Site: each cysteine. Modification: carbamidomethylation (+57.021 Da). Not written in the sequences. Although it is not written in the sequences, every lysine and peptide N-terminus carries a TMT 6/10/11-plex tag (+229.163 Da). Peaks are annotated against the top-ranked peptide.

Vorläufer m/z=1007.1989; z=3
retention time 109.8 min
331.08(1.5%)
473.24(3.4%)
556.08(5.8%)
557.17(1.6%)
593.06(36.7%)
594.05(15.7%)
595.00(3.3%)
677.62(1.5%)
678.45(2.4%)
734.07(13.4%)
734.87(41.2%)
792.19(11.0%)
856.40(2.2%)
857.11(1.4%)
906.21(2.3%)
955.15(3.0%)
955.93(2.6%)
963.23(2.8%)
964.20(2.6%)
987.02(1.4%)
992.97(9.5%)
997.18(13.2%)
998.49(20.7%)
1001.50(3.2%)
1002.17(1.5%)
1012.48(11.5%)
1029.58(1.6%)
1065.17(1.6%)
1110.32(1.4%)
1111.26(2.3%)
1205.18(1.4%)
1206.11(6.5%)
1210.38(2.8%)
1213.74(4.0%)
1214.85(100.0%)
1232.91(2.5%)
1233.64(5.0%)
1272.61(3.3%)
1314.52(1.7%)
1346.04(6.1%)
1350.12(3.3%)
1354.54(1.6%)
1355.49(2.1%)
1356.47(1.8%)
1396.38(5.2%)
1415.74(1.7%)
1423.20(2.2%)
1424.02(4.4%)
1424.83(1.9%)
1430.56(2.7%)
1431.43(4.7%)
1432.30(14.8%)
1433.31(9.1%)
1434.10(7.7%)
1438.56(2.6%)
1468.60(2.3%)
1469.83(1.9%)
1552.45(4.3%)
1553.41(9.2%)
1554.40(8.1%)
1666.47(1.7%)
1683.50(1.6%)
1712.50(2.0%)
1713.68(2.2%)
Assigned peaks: 556.08: y4, 997.18: y8, 1354.54: y9, 734.87: y10^2, 792.19: y11^2, 856.40: y12^2, 955.15: y14^2, 593.06: b3, 963.23: b7, 1110.32: b8, 1552.45: b12, 1012.48: b14^2, 1423.20: b21^2, 557.17: y4 iso1, 594.05: b3 iso1
Peptide: TFDPTTAFVVEDLKPNTEYAFR
Confidence: high, 99%
Alternative assignments: none close
Monoisotopic mass: 3018.5744 Da; Matched intensity: 34%; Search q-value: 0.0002; Protein match: Receptor-type tyrosine-protein phosphatase S (Ptprs, B0V2N1); Residues: 559-580; Order taken from the database: T1-D3, P4-A7, P15-E18, Y19-F21

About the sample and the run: The sample is from Mus musculus. The protein sample was treated with trypsin for digestion. Fragmentation was carried out by CID. Fragment tolerance: 0.5 m/z.